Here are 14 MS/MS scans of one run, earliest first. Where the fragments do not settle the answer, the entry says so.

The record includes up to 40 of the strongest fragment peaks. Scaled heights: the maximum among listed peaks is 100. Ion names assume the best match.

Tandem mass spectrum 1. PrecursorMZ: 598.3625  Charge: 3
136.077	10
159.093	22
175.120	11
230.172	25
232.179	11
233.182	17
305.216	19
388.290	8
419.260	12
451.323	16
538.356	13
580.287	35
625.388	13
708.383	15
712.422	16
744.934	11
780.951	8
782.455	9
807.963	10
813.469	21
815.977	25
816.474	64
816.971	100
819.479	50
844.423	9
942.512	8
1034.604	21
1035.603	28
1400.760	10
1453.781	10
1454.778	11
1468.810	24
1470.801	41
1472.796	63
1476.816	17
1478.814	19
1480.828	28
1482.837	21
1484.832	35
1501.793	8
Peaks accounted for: 451.323: y1 +K[+304.2071], 538.356: y2 +S, 625.388: y3 +S, 712.422: y4 +S, 813.469: y5 +T, 942.512: y6 +E, 419.260: b1 +[+304.2071]-N, 305.216: tag ion
Likeliest peptide: [+304.2071]-NK[+304.2071]ETSSSK[+304.2071], probability 90%
Calculated mass: 1792.0512 Da; Share of listed intensity explained: 13%; Protein match: Breast carcinoma-amplified sequence 1 homolog (Bcas1, Q80YN3); Protein's organism: Mus musculus

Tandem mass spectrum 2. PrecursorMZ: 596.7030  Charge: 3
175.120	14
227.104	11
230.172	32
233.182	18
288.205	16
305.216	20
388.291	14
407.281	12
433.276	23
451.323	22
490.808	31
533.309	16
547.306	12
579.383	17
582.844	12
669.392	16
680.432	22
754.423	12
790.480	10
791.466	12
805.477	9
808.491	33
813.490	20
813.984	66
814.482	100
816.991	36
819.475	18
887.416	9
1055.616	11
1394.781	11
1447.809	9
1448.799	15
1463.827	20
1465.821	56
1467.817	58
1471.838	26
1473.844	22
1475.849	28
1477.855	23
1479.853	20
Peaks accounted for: 451.323: y1 +K[+304.2071], 579.383: y2 +Q, 680.432: y3 +T, 808.491: y4 +Q, 433.276: b1 +[+304.2071]-Q, 490.808: b3++ +K[+304.2071]D, 669.392: b6++ +QTQ, 790.480: y4-H2O, 791.466: y4-NH3, 305.216: tag ion
Likeliest peptide: [+304.2071]-QK[+304.2071]DQTQK[+304.2071], probability 99%
Calculated mass: 1787.0723 Da; Share of listed intensity explained: 22%; Protein match: Tropomodulin-2 (Tmod2, Q9JKK7); Protein's organism: Mus musculus

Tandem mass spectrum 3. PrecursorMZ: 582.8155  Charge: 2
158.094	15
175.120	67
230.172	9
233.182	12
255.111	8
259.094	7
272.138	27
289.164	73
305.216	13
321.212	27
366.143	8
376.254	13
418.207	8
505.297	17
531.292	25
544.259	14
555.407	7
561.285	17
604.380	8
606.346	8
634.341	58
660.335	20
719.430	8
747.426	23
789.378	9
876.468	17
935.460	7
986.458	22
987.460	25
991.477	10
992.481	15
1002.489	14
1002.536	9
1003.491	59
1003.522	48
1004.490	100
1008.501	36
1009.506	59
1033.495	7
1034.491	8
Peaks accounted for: 175.120: y1 +R, 289.164: y2 +N, 418.207: y3 +E, 531.292: y4 +I, 660.335: y5 +E, 789.378: y6 +E, 376.254: b1 +[+304.2071]-A, 505.297: b2 +E, 634.341: b3 +E, 747.426: b4 +I, 876.468: b5 +E, 158.094: y1-NH3, 272.138: y2-NH3, 606.346: a3, 719.430: a4, 259.094: EE internal, 305.216: tag ion
Likeliest peptide: [+304.2071]-AEEIENR, probability 99%
Calculated mass: 1163.6107 Da; Share of listed intensity explained: 44%; Protein match: Liprin-alpha-2 (Ppfia2, Q8BSS9); Protein's organism: Mus musculus

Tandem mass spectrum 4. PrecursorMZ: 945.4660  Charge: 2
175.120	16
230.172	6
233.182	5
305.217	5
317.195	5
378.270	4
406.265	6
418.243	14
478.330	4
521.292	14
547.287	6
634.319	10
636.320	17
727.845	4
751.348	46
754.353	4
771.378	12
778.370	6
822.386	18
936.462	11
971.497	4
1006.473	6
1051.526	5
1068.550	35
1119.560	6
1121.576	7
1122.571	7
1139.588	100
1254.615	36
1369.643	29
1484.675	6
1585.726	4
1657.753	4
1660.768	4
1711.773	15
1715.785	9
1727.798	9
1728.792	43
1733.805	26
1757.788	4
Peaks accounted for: 175.120: y1 +R, 317.195: y3 +AA, 418.243: y4 +T, 547.287: y5 +E, 634.319: y6 +S, 771.378: y7 +H, 971.497: y9 +SL, 1068.550: y10 +P, 1139.588: y11 +A, 1254.615: y12 +D, 1369.643: y13 +D, 1484.675: y14 +D, 406.265: b1 +[+304.2071]-T, 521.292: b2 +D, 636.320: b3 +D, 751.348: b4 +D, 822.386: b5 +A, 1006.473: b7 +PS, 1119.560: b8 +L, 754.353: y7-NH3, 1051.526: y10-NH3, 1121.576: y11-H2O, 1122.571: y11-NH3, 727.845: b11-H2O++, 778.370: b12-H2O++, 378.270: a1, 936.462: p-H2O++, 305.217: tag ion
Likeliest peptide: [+304.2071]-TDDDAPSLHSETAAR, probability 99%
Calculated mass: 1888.9087 Da; Share of listed intensity explained: 77%; Protein match: Metabotropic glutamate receptor 5 (Grm5, Q3UVX5); Protein's organism: Mus musculus

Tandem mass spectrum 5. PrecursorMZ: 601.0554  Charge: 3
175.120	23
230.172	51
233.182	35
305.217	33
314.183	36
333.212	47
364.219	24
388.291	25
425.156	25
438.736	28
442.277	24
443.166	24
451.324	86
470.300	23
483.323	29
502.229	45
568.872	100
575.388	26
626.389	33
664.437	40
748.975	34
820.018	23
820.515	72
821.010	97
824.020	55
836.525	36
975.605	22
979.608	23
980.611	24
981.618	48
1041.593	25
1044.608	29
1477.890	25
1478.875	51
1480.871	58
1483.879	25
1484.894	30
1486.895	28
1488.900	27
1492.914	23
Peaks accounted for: 451.324: y1 +K[+304.2071], 664.437: y4 +GGV, 836.525: y6 +TA, 483.323: b3++ +[+304.2071]-K[+304.2071]VE, 626.389: b7++, 305.217: tag ion
Likeliest peptide: [+304.2071]-K[+304.2071]VETAGGVK[+304.2071], probability 90%
Calculated mass: 1800.1291 Da; Share of listed intensity explained: 17%; Protein match: Actin filament-associated protein 1 (Afap1, Q80YS6); Protein's organism: Mus musculus

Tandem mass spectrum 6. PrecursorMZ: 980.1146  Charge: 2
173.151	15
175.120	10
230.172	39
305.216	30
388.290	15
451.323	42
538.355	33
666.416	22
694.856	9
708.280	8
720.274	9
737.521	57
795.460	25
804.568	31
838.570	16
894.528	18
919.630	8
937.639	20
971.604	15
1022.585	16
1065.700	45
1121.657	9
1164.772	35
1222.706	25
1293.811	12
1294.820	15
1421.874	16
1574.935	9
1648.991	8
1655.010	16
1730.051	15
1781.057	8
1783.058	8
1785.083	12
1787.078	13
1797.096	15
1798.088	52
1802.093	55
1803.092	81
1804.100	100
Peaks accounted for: 451.323: y1 +K[+304.2071], 538.355: y2 +S, 666.416: y3 +Q, 795.460: y4 +E, 894.528: y5 +V, 1022.585: y6 +Q, 1121.657: y7 +V, 1222.706: y8 +T, 737.521: b1 +[+304.2071]-K[+304.2071], 838.570: b2 +T, 937.639: b3 +V, 1065.700: b4 +Q, 1164.772: b5 +V, 1293.811: b6 +E, 1421.874: b7 +Q, 919.630: b3-H2O, 971.604: p-NH3++, 305.216: tag ion, 1294.820: b6 13C
Likeliest peptide: [+304.2071]-K[+304.2071]TVQVEQSK[+304.2071], probability 99%
Calculated mass: 1958.1982 Da; Share of listed intensity explained: 46%; Protein match: Septin-7 (Septin7, O55131); Protein's organism: Mus musculus

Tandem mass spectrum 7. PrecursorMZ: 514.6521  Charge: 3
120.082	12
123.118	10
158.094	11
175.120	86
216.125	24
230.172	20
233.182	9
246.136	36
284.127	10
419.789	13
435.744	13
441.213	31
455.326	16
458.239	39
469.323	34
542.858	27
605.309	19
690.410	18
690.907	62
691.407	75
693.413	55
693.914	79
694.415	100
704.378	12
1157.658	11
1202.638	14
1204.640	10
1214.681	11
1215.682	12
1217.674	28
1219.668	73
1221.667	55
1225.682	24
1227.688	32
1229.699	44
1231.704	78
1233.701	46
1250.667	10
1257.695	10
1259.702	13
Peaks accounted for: 175.120: y1 +R, 458.239: y4 +PGE, 605.309: y5 +F, 704.378: y6 +V, 419.789: b2++ +[+304.2071]-TK[+304.2071], 469.323: b3++ +V, 542.858: b4++ +F, 158.094: y1-NH3, 441.213: y4-NH3, 284.127: PGE internal, 120.082: F immonium
Likeliest peptide: [+304.2071]-TK[+304.2071]VFPGER, probability 99%
Calculated mass: 1540.9223 Da; Share of listed intensity explained: 23%; Protein match: Synaptic vesicle glycoprotein 2A (Sv2a, Q9JIS5); Protein's organism: Mus musculus

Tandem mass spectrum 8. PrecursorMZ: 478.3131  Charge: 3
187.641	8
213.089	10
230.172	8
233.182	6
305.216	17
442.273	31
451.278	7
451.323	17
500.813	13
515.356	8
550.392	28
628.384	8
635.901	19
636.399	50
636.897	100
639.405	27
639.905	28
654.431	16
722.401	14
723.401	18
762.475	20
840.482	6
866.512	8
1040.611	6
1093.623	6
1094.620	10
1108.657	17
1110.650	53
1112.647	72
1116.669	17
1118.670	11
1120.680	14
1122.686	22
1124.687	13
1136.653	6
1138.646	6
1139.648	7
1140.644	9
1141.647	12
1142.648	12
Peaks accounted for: 451.323: y1 +K[+304.2071], 550.392: y2 +V, 762.475: y4 +PD, 515.356: b2 +[+304.2071]-PL, 442.273: b5++ +RPD, 451.278: y5-NH3++, 654.431: b3-NH3, 866.512: b5-NH3, 305.216: tag ion
Likeliest peptide: [+304.2071]-PLRPDVK[+304.2071], probability 75%

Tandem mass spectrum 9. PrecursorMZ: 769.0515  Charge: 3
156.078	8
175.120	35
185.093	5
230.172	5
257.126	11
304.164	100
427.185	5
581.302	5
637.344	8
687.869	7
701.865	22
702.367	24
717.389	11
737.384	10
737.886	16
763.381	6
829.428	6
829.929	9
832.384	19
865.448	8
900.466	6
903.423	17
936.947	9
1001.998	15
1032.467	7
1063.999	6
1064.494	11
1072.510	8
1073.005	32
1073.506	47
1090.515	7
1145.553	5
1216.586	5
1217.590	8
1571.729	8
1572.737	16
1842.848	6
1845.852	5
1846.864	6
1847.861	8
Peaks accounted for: 175.120: y1 +R, 304.164: y2 +E, 832.384: y8, 903.423: y9 +A, 1032.467: y10 +E, 1145.553: y11 +L, 1216.586: y12 +A, 1571.729: y15 +PEE, 637.344: b9++, 701.865: b10++ +E, 737.384: b11++ +A, 829.428: b13++ +PS, 900.466: b15++ +AA, 717.389: b4-NH3, 763.381: p-NH3+++, 185.093: PS internal, 427.185: PEEA internal, 702.367: b10++ 13C, 737.886: b11++ 13C, 829.929: b13++ 13C, 1217.590: y12 13C
Likeliest peptide: [+304.2071]-EGSRPEEALEAPSAASDER, probability 99%
Calculated mass: 2304.1154 Da; Share of listed intensity explained: 60%

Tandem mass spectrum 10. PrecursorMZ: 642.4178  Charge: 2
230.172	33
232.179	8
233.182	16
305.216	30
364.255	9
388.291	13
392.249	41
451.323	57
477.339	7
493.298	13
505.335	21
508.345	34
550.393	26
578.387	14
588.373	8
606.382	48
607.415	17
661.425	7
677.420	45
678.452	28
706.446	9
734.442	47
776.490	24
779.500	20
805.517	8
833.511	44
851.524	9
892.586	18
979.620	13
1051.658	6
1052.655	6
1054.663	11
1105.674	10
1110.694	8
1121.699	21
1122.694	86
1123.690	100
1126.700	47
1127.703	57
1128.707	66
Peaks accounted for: 451.323: y1 +K[+304.2071], 508.345: y2 +G, 607.415: y3 +V, 678.452: y4 +A, 892.586: y6 +TL, 392.249: b1 +[+304.2071]-S, 493.298: b2 +T, 606.382: b3 +L, 677.420: b4 +A, 776.490: b5 +V, 833.511: b6 +G, 661.425: y4-NH3, 588.373: b3-H2O, 364.255: a1, 578.387: a3, 805.517: a6, 305.216: tag ion
Likeliest peptide: [+304.2071]-STLAVGK[+304.2071], probability 99%
Calculated mass: 1282.8106 Da; Share of listed intensity explained: 41%; Protein match: Transmembrane protein 132B (Tmem132b, F7BAB2); Protein's organism: Mus musculus

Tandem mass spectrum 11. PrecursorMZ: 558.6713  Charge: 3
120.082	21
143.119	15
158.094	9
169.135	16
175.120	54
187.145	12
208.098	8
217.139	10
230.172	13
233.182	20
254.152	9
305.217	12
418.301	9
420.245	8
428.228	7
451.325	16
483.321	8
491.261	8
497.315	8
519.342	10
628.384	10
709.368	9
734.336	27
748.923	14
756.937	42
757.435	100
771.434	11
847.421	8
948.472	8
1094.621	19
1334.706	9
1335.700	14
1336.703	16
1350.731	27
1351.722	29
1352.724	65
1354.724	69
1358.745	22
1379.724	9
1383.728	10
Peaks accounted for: 175.120: y1 +R, 491.261: y4 +TQS, 709.368: y6 +AF, 420.245: b1 +[+304.2071]-D, 483.321: b3++ +K[+304.2071]L, 158.094: y1-NH3, 120.082: F immonium, 305.217: tag ion
Likeliest peptide: [+304.2071]-DK[+304.2071]LAFTQSR, probability 90%
Calculated mass: 1672.9757 Da; Share of listed intensity explained: 16%; Protein match: Laminin subunit alpha-4 (Lama4, P97927); Protein's organism: Mus musculus

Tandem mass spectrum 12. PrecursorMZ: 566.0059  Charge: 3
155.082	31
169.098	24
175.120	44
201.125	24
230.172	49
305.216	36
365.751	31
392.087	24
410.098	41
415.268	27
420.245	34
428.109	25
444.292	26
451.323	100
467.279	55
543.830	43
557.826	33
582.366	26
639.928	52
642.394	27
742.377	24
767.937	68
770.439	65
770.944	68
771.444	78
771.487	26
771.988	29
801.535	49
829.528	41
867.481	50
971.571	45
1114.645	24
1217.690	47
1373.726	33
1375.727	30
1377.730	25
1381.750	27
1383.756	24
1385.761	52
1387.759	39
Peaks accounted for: 451.323: y1 +K[+304.2071], 582.366: y2 +M, 867.481: y5 +PGM, 829.528: b5, 415.268: b5++, 1114.645: b8 +PGM, 557.826: b8++, 1217.690: y9-H2O, 642.394: b3-NH3, 801.535: a5, 305.216: tag ion
Likeliest peptide: [+304.2071]-RPTVAPGMMK[+304.2071], probability 90%
Calculated mass: 1694.9821 Da; Share of listed intensity explained: 29%; Protein match: Brefeldin A-inhibited guanine nucleotide-exchange protein 3 (Arfgef3, Q3UGY8); Protein's organism: Mus musculus

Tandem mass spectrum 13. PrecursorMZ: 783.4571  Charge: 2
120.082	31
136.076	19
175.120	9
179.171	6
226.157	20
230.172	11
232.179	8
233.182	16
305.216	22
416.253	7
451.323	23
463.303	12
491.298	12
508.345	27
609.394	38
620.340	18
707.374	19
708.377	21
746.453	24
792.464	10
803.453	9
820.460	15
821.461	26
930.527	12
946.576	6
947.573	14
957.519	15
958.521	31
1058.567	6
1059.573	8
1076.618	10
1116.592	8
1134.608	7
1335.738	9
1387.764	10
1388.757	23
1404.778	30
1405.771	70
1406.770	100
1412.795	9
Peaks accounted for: 451.323: y1 +K[+304.2071], 508.345: y2 +G, 609.394: y3 +T, 746.453: y4 +H, 946.576: y6 +SL, 491.298: b1 +[+304.2071]-W, 620.340: b2 +E, 707.374: b3 +S, 820.460: b4 +L, 957.519: b5 +H, 1058.567: b6 +T, 463.303: a1, 792.464: a4, 305.216: tag ion, 1059.573: b6 13C
Likeliest peptide: [+304.2071]-WESLHTGK[+304.2071], probability 99%
Calculated mass: 1564.8859 Da; Share of listed intensity explained: 33%; Protein match: Thyroid hormone receptor-associated protein 3 (Thrap3, Q569Z6); Protein's organism: Mus musculus

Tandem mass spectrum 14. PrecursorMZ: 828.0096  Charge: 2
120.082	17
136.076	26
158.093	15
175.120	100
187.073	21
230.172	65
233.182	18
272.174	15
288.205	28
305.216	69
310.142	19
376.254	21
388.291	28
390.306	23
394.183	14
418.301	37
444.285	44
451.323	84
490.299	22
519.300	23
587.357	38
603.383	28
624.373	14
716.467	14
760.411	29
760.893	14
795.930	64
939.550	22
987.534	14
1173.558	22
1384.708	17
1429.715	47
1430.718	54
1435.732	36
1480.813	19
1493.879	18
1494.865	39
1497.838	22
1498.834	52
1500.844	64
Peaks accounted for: 451.323: y1 +K[+304.2071], 939.550: y6, 376.254: b1 +[+304.2071]-A, 490.299: b2 +N, 603.383: b3 +I, 716.467: b4 +I, 305.216: tag ion
Likeliest peptide: [+304.2071]-ANIITSTQAK[+304.2071], probability 90%
Calculated mass: 1653.9911 Da; Share of listed intensity explained: 20%; Protein match: Lysosomal cholesterol signaling protein (Gpr155, A2AWR3); Protein's organism: Mus musculus

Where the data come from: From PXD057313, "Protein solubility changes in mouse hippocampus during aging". This sample is of Mus musculus origin. The study examines how protein solubility changes in the mouse hippocampus during aging, profiling soluble and insoluble protein fractions. Samples from different ages and fractions were labelled with 18-plex TMT, pooled, and fractionated by basic pH reverse phase chromatography, so each run holds all conditions. Hippocampal tissue fractions run on short gels, in-gel trypsin digestion, TMT18-plex labelling, pooled, basic pH RP fractionation, nano C18 90 min gradient LC-MS/MS on Orbitrap Exploris 480, data-dependent HCD. The sample: run type: fraction series; material: hippocampus; fraction: 7. Digestion: trypsin. Peptides were fragmented with HCD and the spectra were recorded on Orbitrap Exploris 480.